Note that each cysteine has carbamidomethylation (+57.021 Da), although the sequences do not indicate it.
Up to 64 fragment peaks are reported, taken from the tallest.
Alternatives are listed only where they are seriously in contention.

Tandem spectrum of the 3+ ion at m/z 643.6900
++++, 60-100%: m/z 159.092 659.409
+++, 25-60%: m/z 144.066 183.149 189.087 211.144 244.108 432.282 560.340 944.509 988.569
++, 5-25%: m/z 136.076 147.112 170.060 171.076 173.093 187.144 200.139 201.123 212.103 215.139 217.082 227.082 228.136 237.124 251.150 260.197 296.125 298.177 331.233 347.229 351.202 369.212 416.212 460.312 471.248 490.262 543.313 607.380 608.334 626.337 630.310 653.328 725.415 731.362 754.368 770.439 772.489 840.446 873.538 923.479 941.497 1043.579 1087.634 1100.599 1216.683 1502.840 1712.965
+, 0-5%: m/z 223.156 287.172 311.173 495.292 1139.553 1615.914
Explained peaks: 147.112 y1, 173.093 internal-TA, 183.149 internal-PL-CO, 187.144 internal-TI-CO, 189.087 a2, 200.139 internal-AK, 201.123 internal-LS, 211.144 internal-PL, 215.139 internal-TI, 217.082 b2, 228.136 internal-VQ, 260.197 y2, 287.172 internal-SAK, 296.125 b3-H2O, 298.177 internal-PLS, 331.233 y3, 369.212 internal-PLSA, 416.212 internal-SAKE, 432.282 y4, 471.248 b9++, 543.313 y5-NH3, 560.340 y5, 659.409 y6, 772.489 y7, 873.538 y8, 923.479 b9-H2O, 941.497 b9, 988.569 y9, 1087.634 y10, 1139.553 b11-H2O, 1216.683 y11, 1502.840 y14, 1615.914 y15, 1712.965 y16
First choice: DTPLSAKEVDTIVQTALK, confident
Chemical formula: C84H145N21O30
Calculated monoisotopic mass: 1928.0466 Da
Error: +0.8 ppm
Cleavages seen: 14 of 17
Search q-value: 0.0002
From protein: Nitroreductase domain-containing protein (BJF96_g9253, A0A2J8DG38)
Taxon: Verticillium dahliae
Residues the ladder does not order: D1-T2, S5-K7

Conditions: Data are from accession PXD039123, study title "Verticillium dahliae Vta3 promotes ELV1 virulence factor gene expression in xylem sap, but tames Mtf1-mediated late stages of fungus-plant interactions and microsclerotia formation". This one is from Verticillium dahliae JR2. enzyme=trypsin. Instrument = Q Exactive HF. Peaks come from MaxQuant's processed lists, in which most multiply charged fragments are given as 1+.